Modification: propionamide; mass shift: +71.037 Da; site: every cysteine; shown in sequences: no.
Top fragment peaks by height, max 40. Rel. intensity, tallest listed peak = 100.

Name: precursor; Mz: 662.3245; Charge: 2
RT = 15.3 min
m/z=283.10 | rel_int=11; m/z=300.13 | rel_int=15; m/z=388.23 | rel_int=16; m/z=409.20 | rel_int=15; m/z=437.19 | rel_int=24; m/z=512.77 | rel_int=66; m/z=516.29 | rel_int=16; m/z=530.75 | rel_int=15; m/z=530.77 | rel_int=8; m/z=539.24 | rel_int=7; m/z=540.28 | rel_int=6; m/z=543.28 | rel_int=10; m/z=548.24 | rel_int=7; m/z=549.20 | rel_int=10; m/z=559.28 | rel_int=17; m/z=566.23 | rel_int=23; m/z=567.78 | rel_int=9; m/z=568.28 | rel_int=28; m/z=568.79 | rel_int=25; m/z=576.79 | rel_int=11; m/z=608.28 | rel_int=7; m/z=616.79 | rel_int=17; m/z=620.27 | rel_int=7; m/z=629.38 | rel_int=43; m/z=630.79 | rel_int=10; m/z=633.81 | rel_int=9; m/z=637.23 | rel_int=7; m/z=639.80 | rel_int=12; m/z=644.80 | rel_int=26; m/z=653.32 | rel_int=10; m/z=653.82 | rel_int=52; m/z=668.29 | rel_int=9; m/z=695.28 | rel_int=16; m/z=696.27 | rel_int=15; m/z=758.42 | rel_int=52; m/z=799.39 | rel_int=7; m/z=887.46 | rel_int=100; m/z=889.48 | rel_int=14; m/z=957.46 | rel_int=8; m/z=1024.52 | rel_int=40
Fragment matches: 388.23 (y(3)) | 516.29 (y(4)) | 629.38 (y(5)) | 758.42 (y(6)) | 887.46 (y(7)) | 1024.52 (y(8)) | 512.77 (y(8)²⁺) | 576.79 (y(9)²⁺) | 633.81 (y(10)²⁺) | 300.13 (b(3)) | 437.19 (b(4)) | 566.23 (b(5)) | 695.28 (b(6)) | 567.78 (y(9)-H2O²⁺) | 568.28 (y(9)-NH3²⁺) | 283.10 (b(3)-NH3) | 549.20 (b(5)-NH3) | 653.32 (prec-H2O²⁺) | 653.82 (prec-NH3²⁺)
Putative peptide: GNQHEELQNVR (0.99)
Modifications: none | Formula: C53H86N20O20 | Calculated monoisotopic mass: 1322.6327 Da | Mass error: +1.3 ppm | Matched intensity: 69% | Backbone bonds with an ion: 8 of 10 | Source protein: Atlastin-1 (ATL1, Q8WXF7) | Location: 244-254 | Neutral mass: 1322.634 Da | Cleavage: one end was not made by the enzyme | Order not shown by the fragments: N9-R11

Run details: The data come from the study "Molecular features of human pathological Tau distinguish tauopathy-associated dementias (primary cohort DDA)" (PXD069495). The sample under study is from Homo sapiens. The protein sample was treated with trypsin for digestion. Spectra were acquired on timsTOF Pro.